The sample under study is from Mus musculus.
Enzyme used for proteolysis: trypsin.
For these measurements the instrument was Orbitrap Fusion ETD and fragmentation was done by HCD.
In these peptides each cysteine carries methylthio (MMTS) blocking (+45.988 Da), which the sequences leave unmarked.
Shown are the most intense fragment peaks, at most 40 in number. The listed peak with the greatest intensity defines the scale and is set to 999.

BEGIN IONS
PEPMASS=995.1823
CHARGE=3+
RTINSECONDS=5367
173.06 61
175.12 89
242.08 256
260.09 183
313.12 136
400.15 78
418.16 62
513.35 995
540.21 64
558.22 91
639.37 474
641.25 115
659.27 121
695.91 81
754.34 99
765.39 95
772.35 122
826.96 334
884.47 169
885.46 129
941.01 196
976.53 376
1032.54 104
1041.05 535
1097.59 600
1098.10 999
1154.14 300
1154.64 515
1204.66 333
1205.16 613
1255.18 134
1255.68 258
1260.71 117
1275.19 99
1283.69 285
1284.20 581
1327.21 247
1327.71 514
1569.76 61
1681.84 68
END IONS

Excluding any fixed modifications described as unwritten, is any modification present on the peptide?
Negative.

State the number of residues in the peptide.
Peptide length = 28 residues.

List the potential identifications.
DGSASGTTLLEALDCILPPTRPTDKPLR - 99%

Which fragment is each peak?
m/z 173.06: b2+
m/z 175.12: y1+
m/z 242.08: b3-H2O+
m/z 260.09: b3+
m/z 313.12: b4-H2O+
m/z 400.15: b5-H2O+
m/z 418.16: b5+
m/z 513.35: y4+
m/z 558.22: b7-H2O+
m/z 639.37: y11++
m/z 659.27: b8-H2O+
m/z 695.91: y12++
m/z 772.35: b9-H2O+
m/z 826.96: y14++
m/z 884.47: y15++
m/z 941.01: y16++
m/z 976.53: y17++
m/z 1032.54: y18-NH3++
m/z 1041.05: y18++
m/z 1097.59: y19++
m/z 1098.10: y19++ iso1
m/z 1154.14: y20++
m/z 1154.64: y20++ iso1
m/z 1204.66: y21++
m/z 1205.16: y21++ iso1
m/z 1255.18: y22++
m/z 1255.68: y22++ iso1
m/z 1260.71: y11-NH3+
m/z 1275.19: y23-NH3++
m/z 1283.69: y23++
m/z 1284.20: y23++ iso1
m/z 1327.21: y24++
m/z 1327.71: y24++ iso1

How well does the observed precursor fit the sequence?
The theoretical m/z is 995.1791, which gives an error of +3.2 ppm.

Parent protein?
Elongation factor 1-alpha 1 (Eef1a1, P10126), residues 220 to 247.

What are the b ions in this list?
b2, b3 and b5.